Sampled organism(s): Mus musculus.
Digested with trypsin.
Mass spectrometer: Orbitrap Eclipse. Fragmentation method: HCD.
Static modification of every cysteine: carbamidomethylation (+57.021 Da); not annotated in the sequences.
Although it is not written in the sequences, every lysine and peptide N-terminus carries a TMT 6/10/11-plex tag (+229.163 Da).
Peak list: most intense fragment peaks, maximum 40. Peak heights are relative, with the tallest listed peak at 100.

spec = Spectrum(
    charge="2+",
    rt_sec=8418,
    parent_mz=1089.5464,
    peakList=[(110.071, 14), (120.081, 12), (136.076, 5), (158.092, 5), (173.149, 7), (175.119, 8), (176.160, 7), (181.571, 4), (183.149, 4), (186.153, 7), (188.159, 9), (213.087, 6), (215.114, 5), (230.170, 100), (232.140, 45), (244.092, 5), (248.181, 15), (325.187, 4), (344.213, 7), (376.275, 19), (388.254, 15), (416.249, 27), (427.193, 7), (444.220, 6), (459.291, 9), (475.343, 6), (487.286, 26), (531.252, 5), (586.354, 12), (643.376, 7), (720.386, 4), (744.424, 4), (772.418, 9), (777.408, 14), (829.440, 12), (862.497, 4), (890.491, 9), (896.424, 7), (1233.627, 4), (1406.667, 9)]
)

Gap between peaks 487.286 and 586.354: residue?
They sit 99.068 apart, and that matches valine (V) (residue mass 99.068).

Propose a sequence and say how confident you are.
WAVGEGPLNEFAFSPDGR [99%]

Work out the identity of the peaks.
{"imm. F": 120.081, "y1-NH3": 158.092, "y1": 175.119, "internal PD": 213.087, "y2-NH3": 215.114, "tag ion": 230.170, "y2": 232.140, "internal NE": 244.092, "internal PLN": 325.187, "a1": 388.254, "b1": 416.249, "y4-NH3": 427.193, "y4": 444.220, "a2": 459.291, "b2": 487.286, "y5": 531.252, "b3": 586.354, "b4": 643.376, "a5": 744.424, "b5": 772.418, "b6": 829.440, "y8": 896.424, "y13": 1406.667}

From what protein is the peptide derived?
Dystrophia myotonica WD repeat-containing protein (Dmwd, Q08274), residues 277 to 294.

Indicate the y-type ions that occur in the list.
y1, y2, y4, y5, y8 and y13.

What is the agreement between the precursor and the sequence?
The deviation from the calculated m/z of 1089.5445 is +1.7 ppm.

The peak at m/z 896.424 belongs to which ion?
It is y8 at m/z 896.424: the last 8 residues (FAFSPDGR), charge 1+.